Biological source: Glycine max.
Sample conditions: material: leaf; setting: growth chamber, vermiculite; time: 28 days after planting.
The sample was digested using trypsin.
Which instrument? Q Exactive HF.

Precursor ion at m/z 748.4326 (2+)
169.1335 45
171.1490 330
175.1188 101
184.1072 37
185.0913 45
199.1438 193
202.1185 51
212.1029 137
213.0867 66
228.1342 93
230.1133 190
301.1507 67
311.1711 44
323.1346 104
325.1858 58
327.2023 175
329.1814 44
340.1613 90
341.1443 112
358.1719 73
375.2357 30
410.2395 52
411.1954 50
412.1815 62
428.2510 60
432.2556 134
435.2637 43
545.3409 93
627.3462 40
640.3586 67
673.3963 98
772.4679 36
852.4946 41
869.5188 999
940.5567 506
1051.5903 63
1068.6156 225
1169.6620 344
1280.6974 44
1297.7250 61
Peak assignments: 175.1188: y1 +R; 375.2357: y3 +SL; 432.2556: y4 +G; 545.3409: y5 +L; 673.3963: y6 +Q; 772.4679: y7 +V; 869.5188: y8 +P; 435.2637: y8^2; 940.5567: y9 +A; 1068.6156: y10 +Q; 1169.6620: y11 +T; 1297.7250: y12 +Q; 199.1438: b2 +VV; 327.2023: b3 +Q; 428.2510: b4 +T; 627.3462: b6 +QA; 852.4946: y8-NH3; 1051.5903: y10-NH3; 1280.6974: y12-NH3; 640.3586: y12-H2O^2; 410.2395: b4-H2O; 171.1490: a2; 202.1185: QT-CO internal; 212.1029: QT-H2O internal; 228.1342: VQ internal; 230.1133: QT internal; 301.1507: TQA internal; 311.1711: VQT-H2O internal; 325.1858: PVQ internal; 329.1814: VQT internal; 340.1613: QTQ-H2O internal; 358.1719: QTQ internal
Likeliest peptide: VVQTQAPVQLGSLR [almost certain, 99%]
Modified residues: none
Elemental formula: C65H114N20O20
Calculated mass: 1494.8518 Da
Precursor mass error: -0.8 ppm
Share of listed intensity explained: 90%
Bond coverage: 11 of 13
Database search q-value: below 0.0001
Observed mass: 1494.851 Da